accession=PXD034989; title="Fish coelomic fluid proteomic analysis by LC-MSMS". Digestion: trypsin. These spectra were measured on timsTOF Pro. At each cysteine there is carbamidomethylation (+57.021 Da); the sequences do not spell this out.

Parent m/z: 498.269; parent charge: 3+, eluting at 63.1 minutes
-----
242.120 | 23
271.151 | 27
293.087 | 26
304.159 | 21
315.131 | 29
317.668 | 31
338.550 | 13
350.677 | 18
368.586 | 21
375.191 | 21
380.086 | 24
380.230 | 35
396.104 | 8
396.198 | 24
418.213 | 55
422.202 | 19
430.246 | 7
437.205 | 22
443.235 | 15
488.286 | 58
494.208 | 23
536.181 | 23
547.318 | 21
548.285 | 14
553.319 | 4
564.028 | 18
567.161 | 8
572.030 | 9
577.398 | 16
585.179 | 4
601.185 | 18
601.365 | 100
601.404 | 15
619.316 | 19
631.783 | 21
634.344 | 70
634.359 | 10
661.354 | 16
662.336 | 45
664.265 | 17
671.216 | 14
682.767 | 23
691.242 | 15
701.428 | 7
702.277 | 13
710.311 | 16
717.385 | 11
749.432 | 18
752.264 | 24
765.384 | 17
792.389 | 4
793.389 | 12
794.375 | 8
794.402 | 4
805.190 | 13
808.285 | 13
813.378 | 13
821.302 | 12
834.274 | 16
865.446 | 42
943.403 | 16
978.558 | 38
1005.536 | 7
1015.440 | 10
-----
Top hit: FNRPFMVIIAER
Match probability: 90%
Cleavages seen: 7 of 11
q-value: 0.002
Observed mass: 1491.785 Da
Order taken from the database: F1-R3, I9-A10, E11-R12
Annotation: y2+ at 304.159; b3+ at 418.213; y4+ at 488.286; y5+ at 601.365; a5+ at 634.344; b5+ at 662.336; a6+ at 765.384; b6+ at 793.389; y8+ at 978.558; b8+ at 1005.536